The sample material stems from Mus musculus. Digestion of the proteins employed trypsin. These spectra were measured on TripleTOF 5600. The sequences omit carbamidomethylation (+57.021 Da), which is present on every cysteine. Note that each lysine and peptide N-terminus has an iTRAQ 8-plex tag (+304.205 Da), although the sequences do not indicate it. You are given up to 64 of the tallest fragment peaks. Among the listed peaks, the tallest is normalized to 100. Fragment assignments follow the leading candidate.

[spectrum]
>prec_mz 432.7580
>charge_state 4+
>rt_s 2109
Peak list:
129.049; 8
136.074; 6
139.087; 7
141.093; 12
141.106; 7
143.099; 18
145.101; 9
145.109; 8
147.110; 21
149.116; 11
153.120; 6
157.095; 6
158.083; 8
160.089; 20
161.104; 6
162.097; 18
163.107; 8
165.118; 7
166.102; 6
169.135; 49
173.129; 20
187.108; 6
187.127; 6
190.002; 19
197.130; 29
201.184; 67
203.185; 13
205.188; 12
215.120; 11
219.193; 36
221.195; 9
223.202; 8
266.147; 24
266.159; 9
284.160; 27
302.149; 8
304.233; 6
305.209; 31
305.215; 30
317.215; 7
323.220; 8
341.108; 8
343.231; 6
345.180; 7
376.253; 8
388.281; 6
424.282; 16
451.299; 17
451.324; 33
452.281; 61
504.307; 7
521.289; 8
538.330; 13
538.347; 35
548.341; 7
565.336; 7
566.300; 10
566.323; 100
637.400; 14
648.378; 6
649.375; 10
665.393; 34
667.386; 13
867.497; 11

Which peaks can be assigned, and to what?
{"451.324": "y1 +K", "538.347": "y2 +S", "667.386": "y3 +E", "867.497": "y5 +SL", "452.281": "b1 +F", "566.323": "b2 +N", "665.393": "b3 +V", "649.375": "y3-H2O", "648.378": "b3-NH3", "424.282": "a1", "538.330": "a2", "637.400": "a3", "266.147": "PVS-H2O internal", "284.160": "PVS internal", "305.215": "intact tag"}

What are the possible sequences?
FNVPVSLESK, 0.99

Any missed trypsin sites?
Zero.

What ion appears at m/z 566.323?
The peak at m/z 566.323 belongs to b2, i.e. the first 2 residues (FN), charge 1+.

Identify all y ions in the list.
y1, y2, y3 and y5.